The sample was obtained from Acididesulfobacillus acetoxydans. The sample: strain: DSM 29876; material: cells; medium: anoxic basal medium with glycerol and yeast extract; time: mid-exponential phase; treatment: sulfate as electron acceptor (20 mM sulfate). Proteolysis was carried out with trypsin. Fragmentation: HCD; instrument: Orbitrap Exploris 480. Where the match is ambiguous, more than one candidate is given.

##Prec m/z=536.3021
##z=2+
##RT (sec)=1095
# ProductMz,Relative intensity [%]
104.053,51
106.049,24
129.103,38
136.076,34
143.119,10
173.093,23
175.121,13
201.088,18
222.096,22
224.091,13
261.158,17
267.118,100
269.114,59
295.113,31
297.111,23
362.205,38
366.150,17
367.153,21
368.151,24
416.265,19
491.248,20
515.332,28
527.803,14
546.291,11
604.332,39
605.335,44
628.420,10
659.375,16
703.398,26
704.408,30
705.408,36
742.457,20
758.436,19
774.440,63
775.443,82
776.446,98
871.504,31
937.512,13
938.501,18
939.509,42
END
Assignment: AEENLVQIR
Chance of being right: 90%
Chemical formula: C45H78N14O16
Calculated mass: 1070.5720 Da
Error: +16.4 ppm
Matched intensity: 13%
Cleavages seen: 6 of 8
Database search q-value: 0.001
From protein: Small acid-soluble spore protein, alpha/beta-type, conserved site (DEACI_0550, A0A8S0W237)
Location: 408-416
Order taken from the database: A1-E2, Q7-I8
Ions assigned:
871.504	y7
515.332	y4
173.093	a2
742.457	y6
416.265	y3
201.088	b2
175.121	y1
628.420	y5
Probable co-eluting peptide: MYAVIETGGK/2 at m/z 534.78, with y3 261.158, b2 295.113, y4 362.205, b3 366.150, y5 491.248, y6 604.332, y7 703.398, y8 774.440